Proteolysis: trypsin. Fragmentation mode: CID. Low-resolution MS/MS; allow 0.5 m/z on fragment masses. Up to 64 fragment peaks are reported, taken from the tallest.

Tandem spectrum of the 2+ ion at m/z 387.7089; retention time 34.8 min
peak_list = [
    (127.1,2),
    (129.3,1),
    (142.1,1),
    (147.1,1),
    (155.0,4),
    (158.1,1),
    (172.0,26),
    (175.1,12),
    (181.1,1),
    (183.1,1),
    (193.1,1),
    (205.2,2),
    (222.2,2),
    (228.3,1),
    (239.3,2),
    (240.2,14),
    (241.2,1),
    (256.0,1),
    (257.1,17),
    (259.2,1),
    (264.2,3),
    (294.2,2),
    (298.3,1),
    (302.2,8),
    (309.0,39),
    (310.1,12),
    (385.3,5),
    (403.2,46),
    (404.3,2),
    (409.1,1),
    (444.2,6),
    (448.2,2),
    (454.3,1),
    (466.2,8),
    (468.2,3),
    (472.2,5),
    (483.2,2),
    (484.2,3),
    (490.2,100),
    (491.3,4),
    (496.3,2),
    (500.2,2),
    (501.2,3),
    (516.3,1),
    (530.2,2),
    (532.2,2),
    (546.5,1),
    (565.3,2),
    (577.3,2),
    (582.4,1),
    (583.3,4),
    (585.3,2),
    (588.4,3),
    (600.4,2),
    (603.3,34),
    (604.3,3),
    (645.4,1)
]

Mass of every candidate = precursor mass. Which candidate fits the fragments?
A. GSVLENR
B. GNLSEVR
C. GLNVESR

Best fit: B
Looking at matched b and y ions, we get 2 for A, 8 for B and 5 for C.

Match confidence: 98%
Fragment ions:
y1: 175.1
y3: 403.2
y4: 490.2
y5: 603.3
y5++: 302.2
b2: 172.0
b5: 501.2
b6: 600.4
y3-H2O: 385.3
y4-H2O: 472.2
y5-H2O: 585.3
b2-NH3: 155.0
b5-NH3: 484.2
b6-NH3: 583.3
a3 or y2-NH3: 257.1
y3 M+1: 404.3
y4 M+1: 491.3
y5 M+1: 604.3